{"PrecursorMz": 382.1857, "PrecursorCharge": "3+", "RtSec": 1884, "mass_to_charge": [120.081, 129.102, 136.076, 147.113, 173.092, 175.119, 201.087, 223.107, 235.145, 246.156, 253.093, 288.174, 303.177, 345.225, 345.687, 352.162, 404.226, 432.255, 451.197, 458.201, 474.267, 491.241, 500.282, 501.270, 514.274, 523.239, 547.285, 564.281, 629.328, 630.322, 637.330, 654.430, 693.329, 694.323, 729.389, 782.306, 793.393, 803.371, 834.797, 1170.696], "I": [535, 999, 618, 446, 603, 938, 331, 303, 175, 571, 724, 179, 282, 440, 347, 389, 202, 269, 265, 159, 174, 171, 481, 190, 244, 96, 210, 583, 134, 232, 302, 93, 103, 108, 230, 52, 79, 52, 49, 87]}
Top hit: VDHVM(+15.99)DSVAR
Assignment confidence: 0.99
PTMs: oxidation on M5
Molecular formula: C46H77N15O17S
Precursor mass error: +0.9 ppm
Matched intensity: 30%
Cleavages seen: 8 of 9
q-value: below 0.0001
Fragment annotation: 175.119 is y1+, 246.156 is y2+, 345.225 is y3+, 432.255 is y4+, 547.285 is y5+, 694.323 is y6+, 793.393 is y7+, 523.239 is y9++, 352.162 is b3+, 630.322 is y6-CH4SO+, 729.389 is y7-CH4SO+, 491.241 is y9-CH4SO++, 782.306 is b7-H2O+

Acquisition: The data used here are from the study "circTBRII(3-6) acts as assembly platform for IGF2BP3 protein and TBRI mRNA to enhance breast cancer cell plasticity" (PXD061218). Source species: Homo sapiens. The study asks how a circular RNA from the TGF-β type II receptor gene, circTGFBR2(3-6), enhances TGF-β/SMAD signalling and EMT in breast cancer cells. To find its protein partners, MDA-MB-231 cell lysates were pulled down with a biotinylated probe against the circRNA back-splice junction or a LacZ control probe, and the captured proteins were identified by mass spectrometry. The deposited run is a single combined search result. For digestion, trypsin was used. Acquisition: HCD on Orbitrap Exploris 480.